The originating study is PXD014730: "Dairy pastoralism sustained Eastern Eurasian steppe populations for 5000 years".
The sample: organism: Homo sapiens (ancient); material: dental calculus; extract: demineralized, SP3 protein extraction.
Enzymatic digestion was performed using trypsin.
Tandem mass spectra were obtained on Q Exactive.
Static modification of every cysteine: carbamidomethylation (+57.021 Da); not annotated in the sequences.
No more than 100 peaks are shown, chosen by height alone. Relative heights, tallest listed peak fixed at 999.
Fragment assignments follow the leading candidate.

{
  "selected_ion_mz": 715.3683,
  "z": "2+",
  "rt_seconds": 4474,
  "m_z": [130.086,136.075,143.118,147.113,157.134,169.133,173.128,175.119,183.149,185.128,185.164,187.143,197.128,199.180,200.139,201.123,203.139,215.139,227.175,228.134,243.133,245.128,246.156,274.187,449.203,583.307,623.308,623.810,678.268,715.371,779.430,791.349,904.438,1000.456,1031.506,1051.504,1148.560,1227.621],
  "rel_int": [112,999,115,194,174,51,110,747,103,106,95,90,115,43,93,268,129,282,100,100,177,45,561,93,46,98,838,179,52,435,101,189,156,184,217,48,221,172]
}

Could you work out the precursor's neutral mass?
M = (m/z − 1.00728) × 2 = 1428.722 Da.

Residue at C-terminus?
Arginine (R)

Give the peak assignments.
mz,ion
175.119,y(1)+
246.156,y(2)+
678.268,y(6)+
791.349,y(7)+
904.438,y(8)+
1051.504,y(9)+
1148.560,y(10)+
623.308,y(11)++
185.128,b(2)+
157.134,a(2)+
715.371,prec++
173.128,internal LS-CO
199.180,internal IL-CO
201.123,internal LS
227.175,internal IL
245.128,internal PF
623.810,y(11)++ 13C

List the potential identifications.
LAPPFILSDDDAR
Match probability: 99%
Close rivals: none close

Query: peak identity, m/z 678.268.
mz=678.268; ion=y(6)+; description=the last 6 residues (SDDDAR), charge 1+

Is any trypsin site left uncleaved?
It has none.

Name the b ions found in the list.
b2.